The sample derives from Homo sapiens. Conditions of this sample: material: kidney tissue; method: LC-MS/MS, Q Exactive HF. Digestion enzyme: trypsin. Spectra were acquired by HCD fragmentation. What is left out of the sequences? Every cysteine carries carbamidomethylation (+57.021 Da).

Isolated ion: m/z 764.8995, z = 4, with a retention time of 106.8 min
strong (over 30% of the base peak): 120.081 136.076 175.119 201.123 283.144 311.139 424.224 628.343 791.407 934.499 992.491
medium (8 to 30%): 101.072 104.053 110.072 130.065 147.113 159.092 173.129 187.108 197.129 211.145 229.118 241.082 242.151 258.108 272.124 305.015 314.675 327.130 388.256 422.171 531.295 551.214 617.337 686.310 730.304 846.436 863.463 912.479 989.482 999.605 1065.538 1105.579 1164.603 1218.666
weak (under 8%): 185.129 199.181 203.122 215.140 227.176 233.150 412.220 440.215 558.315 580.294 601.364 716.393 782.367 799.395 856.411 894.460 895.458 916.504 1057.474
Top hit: QISDNQILLQELGPGDGIVMAFDNVLQK at M+1
Confidence: 90%
PTMs: none
Elemental formula: C134H219N35O44S
Theoretical neutral mass: 3054.5696 Da
Backbone bonds with an ion: 12 of 27
Taxon: Homo sapiens
Order not shown by the fragments: Q1-I2, S3-Q6, L9-I18, N24-V25, L26-Q27
Annotation: 147.11 y1, 388.26 y3, 601.36 y5, 716.39 y6, 863.46 y7, 934.50 y8, 1065.54 y9, 1164.60 y10, 242.15 b2, 686.31 b6, 799.40 b7, 912.48 b8, 846.44 y7-NH3, 782.37 b7-NH3, 894.46 b8-H2O, 895.46 b8-NH3, 101.07 a1, 327.13 int(GPGD), 440.22 int(PGDGI), 104.05 imm(M), 120.08 imm(F)